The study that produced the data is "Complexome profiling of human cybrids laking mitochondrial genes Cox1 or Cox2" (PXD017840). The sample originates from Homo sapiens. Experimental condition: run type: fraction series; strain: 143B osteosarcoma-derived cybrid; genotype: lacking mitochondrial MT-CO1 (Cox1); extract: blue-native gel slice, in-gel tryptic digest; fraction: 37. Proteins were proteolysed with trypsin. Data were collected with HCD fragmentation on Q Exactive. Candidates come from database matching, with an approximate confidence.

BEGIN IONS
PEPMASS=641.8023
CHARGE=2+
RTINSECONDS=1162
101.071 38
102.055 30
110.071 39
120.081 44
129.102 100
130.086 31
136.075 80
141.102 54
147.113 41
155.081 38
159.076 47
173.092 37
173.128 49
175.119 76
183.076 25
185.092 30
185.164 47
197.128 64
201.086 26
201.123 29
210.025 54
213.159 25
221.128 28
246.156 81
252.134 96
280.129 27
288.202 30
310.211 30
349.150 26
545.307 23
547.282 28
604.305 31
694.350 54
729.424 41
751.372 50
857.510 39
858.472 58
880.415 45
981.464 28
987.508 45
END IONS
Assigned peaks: 175.119 y1; 246.156 y2; 604.305 y5; 751.372 y6; 880.415 y7; 981.464 y8; 201.086 b2; 183.076 b2-H2O; 102.055 a1; 173.092 a2; 120.081 immonium F
Rank 1: EATTEFSVD[+57.0215]AR, tentative; EATTE[+57.0215]FSVDAR, speculative
The doubt is over which residue is modified.
Neutral mass: 1281.590 Da